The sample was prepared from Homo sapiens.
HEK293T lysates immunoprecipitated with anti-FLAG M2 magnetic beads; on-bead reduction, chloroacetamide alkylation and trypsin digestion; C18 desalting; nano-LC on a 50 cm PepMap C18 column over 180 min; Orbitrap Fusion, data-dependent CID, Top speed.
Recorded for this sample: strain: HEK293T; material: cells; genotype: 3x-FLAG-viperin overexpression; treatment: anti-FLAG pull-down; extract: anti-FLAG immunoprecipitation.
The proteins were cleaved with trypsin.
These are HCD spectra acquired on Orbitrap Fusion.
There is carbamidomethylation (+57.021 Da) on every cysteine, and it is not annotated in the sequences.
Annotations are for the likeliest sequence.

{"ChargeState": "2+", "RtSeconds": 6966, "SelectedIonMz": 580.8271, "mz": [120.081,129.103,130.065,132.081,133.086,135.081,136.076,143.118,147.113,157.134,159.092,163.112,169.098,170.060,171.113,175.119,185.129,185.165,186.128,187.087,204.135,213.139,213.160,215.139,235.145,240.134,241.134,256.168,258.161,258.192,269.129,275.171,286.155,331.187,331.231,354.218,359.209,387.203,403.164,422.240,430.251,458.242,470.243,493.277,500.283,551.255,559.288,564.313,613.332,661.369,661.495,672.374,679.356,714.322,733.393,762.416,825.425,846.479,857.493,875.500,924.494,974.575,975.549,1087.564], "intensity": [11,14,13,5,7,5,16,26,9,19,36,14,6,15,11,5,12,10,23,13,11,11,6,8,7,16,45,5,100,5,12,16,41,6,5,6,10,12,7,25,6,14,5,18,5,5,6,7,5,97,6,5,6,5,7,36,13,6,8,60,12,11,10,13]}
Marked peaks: imm(F) at 120.081, y1-H2O at 129.103, y1 at 147.113, imm(W) at 159.092, internal PA at 169.098, internal VL-CO at 185.165, y2 at 204.135, internal VL at 213.160, internal LT at 215.139, internal PAA at 240.134, a2 at 258.161, y3 at 275.171, b2 at 286.155, y7^2 at 331.187, internal PAAF at 387.203, y4 at 422.240, internal PAAFA at 458.242, y5 at 493.277, b4 at 500.283, y6 at 564.313, y7 at 661.369, y8 at 762.416, y9-H2O at 857.493, y9 at 875.500, y10 at 974.575
Best hit: WVLTPAAFAGK (confidence 99%)
Molecular formula: C57H85N13O13
Theoretical neutral mass: 1159.6390 Da
Precursor error: +0.6 ppm
Bonds covered: 10 of 10
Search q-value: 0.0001
Protein match: S-adenosylmethionine-dependent nucleotide dehydratase RSAD2 (RSAD2, Q8WXG1)
Location: 2-12
Neutral mass: 1159.640 Da
Residues whose order the peaks leave open: none